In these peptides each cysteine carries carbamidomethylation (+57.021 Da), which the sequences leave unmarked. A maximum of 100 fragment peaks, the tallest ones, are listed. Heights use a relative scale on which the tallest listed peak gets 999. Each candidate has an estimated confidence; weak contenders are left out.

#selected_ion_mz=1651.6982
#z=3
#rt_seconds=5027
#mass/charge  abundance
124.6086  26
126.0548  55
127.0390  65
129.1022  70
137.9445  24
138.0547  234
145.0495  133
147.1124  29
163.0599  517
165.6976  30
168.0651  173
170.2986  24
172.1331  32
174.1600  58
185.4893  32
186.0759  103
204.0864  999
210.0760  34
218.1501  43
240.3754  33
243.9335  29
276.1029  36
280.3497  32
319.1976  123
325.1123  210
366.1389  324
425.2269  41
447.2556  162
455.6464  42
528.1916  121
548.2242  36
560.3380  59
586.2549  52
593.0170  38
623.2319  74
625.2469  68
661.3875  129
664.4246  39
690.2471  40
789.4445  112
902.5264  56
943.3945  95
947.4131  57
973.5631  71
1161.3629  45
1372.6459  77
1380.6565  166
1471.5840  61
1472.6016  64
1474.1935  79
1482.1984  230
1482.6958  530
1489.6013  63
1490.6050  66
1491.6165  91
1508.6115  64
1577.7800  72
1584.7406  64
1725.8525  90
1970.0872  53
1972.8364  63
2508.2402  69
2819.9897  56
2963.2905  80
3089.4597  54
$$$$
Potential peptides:
#1 NSQAN(HexNAc6Hex6)ASYSLFDDVM(ox)QALQTLQTAK isolated at M+2 (0.90)
Monoisotopic mass: 4950.1004 Da
Matched intensity: 56%
Protein match: Glucan 1,3-beta-glucosidase BGL2 (BGL2, Q5AMT2)
Protein's organism: Candida albicans
Stretches of unproven order: N1-A6, S7-F11, D12-Q16
Fragment annotation: 129.1022 -> y1-H2O, 138.0547 -> HexNAc fragment oxonium, 147.1124 -> y1, 168.0651 -> HexNAc-2H2O oxonium, 186.0759 -> HexNAc-H2O oxonium, 204.0864 -> HexNAc oxonium, 218.1501 -> y2, 276.1029 -> int M(ox)Q, 319.1976 -> y3, 366.1389 -> HexHexNAc oxonium, 447.2556 -> y4, 528.1916 -> Hex2HexNAc oxonium, 560.3380 -> y5, 586.2549 -> b6, 661.3875 -> y6, 789.4445 -> y7, 902.5264 -> y8, 973.5631 -> y9, 1380.6565 -> Y0 2+, 1482.1984 -> Y1 2+, 1482.6958 -> Y1 2+ iso1, 1577.7800 -> y14

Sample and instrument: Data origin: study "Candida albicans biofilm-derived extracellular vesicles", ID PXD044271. Derived from Candida albicans. Experimental condition: strain: SC5314; material: biofilm-derived extracellular vesicles; medium: RPMI 1640 with HEPES; time: 48 h biofilm growth. Digestion enzyme: trypsin. Instrument used: Q Exactive HF.